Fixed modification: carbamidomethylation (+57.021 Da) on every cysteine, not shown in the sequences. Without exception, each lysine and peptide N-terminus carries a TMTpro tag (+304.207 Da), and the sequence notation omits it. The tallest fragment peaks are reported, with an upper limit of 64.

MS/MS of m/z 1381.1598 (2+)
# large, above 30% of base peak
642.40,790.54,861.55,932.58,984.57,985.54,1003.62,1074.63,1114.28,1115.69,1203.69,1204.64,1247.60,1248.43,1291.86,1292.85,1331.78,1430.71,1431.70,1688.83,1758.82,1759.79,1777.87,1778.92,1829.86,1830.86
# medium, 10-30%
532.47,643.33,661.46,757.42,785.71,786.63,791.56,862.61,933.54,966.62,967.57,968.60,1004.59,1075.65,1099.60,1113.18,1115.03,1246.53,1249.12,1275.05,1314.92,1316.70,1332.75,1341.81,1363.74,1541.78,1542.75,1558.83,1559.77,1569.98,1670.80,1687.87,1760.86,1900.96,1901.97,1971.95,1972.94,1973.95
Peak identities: y6 at 642.40; y7 +D at 757.42; y9 +QV at 984.57; y10 +D at 1099.60; y12 +GC at 1316.70; y14 +GG at 1430.71; y15 +Q at 1558.83; y16 +E at 1687.87; y17 +A at 1758.82; y18 +A at 1829.86; y19 +A at 1900.96; y20 +A at 1971.95; y22^2 +EE at 1115.69; b2 +NL at 532.47; b3 +E at 661.46; b4 +E at 790.54; b5 +A at 861.55; b6 +A at 932.58; b7 +A at 1003.62; b8 +A at 1074.63; b9 +E at 1203.69; b10 +Q at 1331.78; b15 at 1777.87; y9-H2O at 966.62; y9-NH3 at 967.57; y15-NH3 at 1541.78; y16-NH3 at 1670.80; y6 iso1 at 643.33; b4 iso1 at 791.56; b5 iso1 at 862.61; b6 iso1 at 933.54; y9-NH3 iso1 at 968.60; y9 iso1 at 985.54; b7 iso1 at 1004.59; b8 iso1 at 1075.65; b9 iso1 at 1204.64; b10 iso1 at 1332.75; y14 iso1 at 1431.70; y15-NH3 iso1 at 1542.75; y15 iso1 at 1559.77; y16 iso1 at 1688.83; y17 iso1 at 1759.79; b15 iso1 at 1778.92; y18 iso1 at 1830.86; y19 iso1 at 1901.97; y20 iso1 at 1972.94
Peptide candidates:
#1 NLEEAAAAEQGGGCDQVDSSPVPR - 0.99
Elemental formula: C106[13C]7H182N32[15N]2O44S
Backbone bonds with an ion: 14 of 23
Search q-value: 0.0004
Protein match: Inner nuclear membrane protein Man1 (LEMD3, Q9Y2U8)
Position in protein: 333-356
Precursor neutral mass: 2760.305 Da
Residues whose order the peaks leave open: N1-L2, G13-C14, Q16-V17, S19-R24

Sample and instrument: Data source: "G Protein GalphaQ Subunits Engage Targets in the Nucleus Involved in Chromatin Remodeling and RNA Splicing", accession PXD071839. Derived from Homo sapiens. Sample conditions: strain: HEK293A; material: cells; extract: streptavidin pulldown of biotinylated proteins; multiplexed conditions: Galphaq(Q209L)-TurboID, Galphaq(wild type)-TurboID, TurboID-CaaX control. Peptides were produced with trypsin as the protease. Instrument: Orbitrap Fusion (fragmentation by CID). The fragment scans are low resolution (about ±0.5 m/z).